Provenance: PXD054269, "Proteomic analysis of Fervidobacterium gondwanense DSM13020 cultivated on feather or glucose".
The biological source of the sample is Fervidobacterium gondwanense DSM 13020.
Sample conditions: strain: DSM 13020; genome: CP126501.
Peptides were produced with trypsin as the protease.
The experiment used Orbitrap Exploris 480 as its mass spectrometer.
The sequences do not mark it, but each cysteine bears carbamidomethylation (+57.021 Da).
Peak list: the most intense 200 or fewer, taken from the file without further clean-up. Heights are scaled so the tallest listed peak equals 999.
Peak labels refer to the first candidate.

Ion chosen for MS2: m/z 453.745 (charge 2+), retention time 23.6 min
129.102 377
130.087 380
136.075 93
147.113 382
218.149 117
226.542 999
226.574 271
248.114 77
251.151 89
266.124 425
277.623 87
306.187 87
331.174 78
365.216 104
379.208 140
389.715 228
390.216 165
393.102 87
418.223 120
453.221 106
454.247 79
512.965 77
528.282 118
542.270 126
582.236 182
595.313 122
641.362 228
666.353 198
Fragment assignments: y1 = 147.113, y2 = 218.149, y3 = 365.216, y4 = 528.282, y5 = 641.362, y6 2+ = 389.715, y7 2+ = 418.223, b3 = 266.124, b4 = 379.208, b5 = 542.270, y1-H2O = 129.102, y1-NH3 = 130.087, b3-H2O = 248.114, int(HL) = 251.151, immonium Y = 136.075, y6 2+ isotope = 390.216
Suggested sequence: AGHLYFAK 99%
Molecular formula: C44H63N11O10; Calculated monoisotopic mass: 905.4759 Da; Share of listed intensity explained: 57%; Bond coverage: 7 of 7; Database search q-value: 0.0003; Protein match: Elongation factor G (SAMN02745226_00200, A0A1M7RV98); Position in protein: 336-343; Taxon: Fervidobacterium gondwanense; Stretches of unproven order: none